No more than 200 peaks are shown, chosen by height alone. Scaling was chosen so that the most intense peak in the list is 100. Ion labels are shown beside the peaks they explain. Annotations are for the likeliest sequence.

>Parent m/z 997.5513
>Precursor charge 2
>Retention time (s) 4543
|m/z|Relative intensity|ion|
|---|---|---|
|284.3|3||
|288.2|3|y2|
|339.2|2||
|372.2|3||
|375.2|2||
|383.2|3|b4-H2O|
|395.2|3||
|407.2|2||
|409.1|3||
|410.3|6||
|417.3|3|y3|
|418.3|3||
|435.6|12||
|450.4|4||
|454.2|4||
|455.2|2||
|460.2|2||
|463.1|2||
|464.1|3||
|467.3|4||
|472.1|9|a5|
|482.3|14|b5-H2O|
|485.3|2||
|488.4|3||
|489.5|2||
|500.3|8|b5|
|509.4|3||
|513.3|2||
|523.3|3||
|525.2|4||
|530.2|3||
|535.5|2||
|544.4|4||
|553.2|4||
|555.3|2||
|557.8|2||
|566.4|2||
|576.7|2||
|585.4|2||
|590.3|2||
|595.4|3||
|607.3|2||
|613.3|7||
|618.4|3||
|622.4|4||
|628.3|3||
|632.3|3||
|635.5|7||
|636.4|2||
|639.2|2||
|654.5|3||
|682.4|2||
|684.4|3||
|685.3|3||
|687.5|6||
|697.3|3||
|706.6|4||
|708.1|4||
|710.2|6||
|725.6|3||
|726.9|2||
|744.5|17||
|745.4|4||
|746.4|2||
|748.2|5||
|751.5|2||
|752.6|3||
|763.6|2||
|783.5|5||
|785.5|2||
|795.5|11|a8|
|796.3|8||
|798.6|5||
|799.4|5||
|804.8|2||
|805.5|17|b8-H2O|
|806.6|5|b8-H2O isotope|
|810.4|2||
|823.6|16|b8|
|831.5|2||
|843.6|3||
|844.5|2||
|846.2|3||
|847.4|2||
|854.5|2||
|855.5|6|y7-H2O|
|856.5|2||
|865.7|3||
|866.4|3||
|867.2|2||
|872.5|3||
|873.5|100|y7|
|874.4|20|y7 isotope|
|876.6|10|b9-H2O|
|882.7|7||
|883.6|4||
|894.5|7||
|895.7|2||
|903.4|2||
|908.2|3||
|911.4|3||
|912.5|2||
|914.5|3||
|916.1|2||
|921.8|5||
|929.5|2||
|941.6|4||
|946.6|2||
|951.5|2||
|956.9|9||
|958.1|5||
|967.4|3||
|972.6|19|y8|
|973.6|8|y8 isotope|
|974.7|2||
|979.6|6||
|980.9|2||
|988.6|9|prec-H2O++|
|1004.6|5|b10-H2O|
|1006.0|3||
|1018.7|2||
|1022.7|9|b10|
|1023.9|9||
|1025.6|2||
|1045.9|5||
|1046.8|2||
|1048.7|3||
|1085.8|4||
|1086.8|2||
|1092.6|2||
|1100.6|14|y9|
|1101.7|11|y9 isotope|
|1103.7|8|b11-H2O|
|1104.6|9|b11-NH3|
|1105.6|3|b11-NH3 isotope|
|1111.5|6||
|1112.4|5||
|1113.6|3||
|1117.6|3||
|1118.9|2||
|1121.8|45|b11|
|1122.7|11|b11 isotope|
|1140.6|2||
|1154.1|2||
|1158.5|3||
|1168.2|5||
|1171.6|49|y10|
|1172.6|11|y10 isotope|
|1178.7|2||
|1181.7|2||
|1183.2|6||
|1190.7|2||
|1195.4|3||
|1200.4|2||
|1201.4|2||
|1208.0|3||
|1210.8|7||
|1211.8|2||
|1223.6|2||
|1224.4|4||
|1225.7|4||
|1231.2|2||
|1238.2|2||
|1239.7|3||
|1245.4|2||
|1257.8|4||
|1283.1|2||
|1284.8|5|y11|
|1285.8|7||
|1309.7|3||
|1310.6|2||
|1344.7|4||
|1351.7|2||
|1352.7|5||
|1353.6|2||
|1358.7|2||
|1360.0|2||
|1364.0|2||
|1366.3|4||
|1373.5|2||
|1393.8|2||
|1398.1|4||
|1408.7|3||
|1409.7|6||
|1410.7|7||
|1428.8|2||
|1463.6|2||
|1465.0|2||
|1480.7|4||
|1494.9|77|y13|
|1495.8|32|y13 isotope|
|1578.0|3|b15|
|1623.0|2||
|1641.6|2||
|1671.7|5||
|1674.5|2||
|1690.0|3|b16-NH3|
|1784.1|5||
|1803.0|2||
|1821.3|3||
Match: LGTEVPLLAQVPMDIELR
Certainty: 99%
Chemical formula: C89H152N22O27S; Calculated monoisotopic mass: 1993.0918 Da; Mass error: -1.9 ppm; Backbone bonds with an ion: 8 of 17; Neutral mass: 1993.088 Da; Stretches of unproven order: L1-V5, P6-L7, P12-I15, L17-R18

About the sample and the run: Taxonomy: Cutibacterium granulosum DSM 20700. The peptides result from digestion with trypsin. Fragment spectra were generated by CID and measured on Orbitrap Fusion Lumos. Fragments were measured at unit resolution, so match them within 0.5 m/z.